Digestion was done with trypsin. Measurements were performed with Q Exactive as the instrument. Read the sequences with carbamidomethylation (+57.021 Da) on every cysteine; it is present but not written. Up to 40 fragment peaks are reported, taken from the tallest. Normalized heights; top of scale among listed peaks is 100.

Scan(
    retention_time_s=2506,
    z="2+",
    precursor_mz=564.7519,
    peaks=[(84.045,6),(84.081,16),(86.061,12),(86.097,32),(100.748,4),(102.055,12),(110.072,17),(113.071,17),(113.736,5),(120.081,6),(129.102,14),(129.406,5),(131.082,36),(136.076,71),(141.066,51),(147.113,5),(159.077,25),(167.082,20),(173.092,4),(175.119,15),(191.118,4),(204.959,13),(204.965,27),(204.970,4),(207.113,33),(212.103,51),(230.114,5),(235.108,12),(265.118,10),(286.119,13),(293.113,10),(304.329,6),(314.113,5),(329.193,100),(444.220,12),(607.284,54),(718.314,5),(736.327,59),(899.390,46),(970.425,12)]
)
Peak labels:
imm. E-H2O: 84.045
imm. E: 102.055
a2: 131.082
imm. Y: 136.076
b2-H2O: 141.066
b2: 159.077
TA internal: 173.092
y1: 175.119
AY-CO internal: 207.113
b3-H2O: 212.103
b3: 230.114
AY internal: 235.108
YE-CO internal: 265.118
YE internal: 293.113
y3: 329.193
y4: 444.220
y5: 607.284
y6-H2O: 718.314
y6: 736.327
y7: 899.390
y8: 970.425
Candidate: GTAYEYDGPR, probability 0.99
Modified residues: none
Molecular formula: C49H69N13O18
Mass error: +0.8 ppm
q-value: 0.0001
Measured neutral mass: 1127.489 Da
Order taken from the database: G1-T2, G8-P9